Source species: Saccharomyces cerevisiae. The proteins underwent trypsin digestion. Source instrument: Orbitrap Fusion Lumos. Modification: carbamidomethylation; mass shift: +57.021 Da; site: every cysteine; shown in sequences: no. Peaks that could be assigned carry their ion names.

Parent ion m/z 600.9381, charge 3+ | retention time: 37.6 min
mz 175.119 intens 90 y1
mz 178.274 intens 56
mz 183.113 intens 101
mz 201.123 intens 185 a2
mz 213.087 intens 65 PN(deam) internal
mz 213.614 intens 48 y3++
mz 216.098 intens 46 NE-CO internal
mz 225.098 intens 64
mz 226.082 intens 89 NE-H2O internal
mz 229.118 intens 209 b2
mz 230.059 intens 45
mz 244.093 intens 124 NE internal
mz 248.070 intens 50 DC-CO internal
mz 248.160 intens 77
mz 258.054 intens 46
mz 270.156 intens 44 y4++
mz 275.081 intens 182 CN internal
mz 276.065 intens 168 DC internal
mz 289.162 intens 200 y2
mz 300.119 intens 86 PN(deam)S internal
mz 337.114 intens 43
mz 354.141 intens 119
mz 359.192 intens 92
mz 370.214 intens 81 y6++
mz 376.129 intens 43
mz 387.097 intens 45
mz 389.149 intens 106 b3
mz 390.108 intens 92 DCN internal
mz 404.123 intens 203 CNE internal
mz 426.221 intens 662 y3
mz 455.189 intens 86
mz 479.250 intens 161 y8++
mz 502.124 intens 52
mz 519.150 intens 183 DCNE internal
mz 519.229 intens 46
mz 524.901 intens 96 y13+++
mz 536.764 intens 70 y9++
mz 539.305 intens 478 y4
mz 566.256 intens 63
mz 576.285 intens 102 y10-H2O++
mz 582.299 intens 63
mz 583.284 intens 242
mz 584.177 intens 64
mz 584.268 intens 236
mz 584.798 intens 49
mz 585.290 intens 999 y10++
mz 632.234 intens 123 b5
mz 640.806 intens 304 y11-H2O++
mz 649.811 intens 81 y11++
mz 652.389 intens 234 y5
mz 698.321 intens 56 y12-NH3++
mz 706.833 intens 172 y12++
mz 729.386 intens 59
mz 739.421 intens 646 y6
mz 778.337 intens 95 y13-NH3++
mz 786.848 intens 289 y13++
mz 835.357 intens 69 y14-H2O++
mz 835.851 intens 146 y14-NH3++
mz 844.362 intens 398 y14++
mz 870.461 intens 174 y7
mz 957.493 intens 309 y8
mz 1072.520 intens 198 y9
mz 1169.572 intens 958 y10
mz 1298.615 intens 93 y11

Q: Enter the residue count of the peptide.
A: The peptide is 15 residues long.

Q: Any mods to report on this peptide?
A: Yes. Modification list: deamidation on N7.

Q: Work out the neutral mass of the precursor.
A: Take the m/z, subtract 1.00728, multiply what remains by 3, and you get 1799.792 Da.

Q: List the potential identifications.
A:
- IDCNEPN(deam)SMSLIHNR [0.99]